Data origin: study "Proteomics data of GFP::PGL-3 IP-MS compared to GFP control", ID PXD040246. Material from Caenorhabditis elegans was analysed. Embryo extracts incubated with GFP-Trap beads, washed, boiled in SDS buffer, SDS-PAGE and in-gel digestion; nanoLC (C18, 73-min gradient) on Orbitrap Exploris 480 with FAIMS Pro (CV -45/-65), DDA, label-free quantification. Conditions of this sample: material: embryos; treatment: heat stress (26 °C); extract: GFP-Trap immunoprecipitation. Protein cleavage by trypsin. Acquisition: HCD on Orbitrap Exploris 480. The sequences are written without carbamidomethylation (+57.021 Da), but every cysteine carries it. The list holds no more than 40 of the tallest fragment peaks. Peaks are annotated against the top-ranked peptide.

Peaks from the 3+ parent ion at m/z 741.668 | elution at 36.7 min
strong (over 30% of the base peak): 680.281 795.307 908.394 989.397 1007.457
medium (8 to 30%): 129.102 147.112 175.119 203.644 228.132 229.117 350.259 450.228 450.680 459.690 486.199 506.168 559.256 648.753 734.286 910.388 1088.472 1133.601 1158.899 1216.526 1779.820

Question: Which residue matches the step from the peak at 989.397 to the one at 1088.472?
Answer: Spacing 99.075 -> valine (V), residue mass 99.068.

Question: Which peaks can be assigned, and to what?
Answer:
  795.31 y7
  908.39 y8
  989.40 b9
  1007.46 y9
  680.28 y6
  734.29 b6
  450.23 y4
  1088.47 b10
  229.12 b2
  506.17 internal-PNM[+15.9949]M[+15.9949]
  559.26 y10-H2O(2+)
  1216.53 b11
  228.13 internal-VQ
  175.12 y1

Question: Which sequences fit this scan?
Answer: LDPNM[+15.9949]M[+15.9949]PSAVQVIDDDSSTR
Match probability: 99%
Could also be: n/a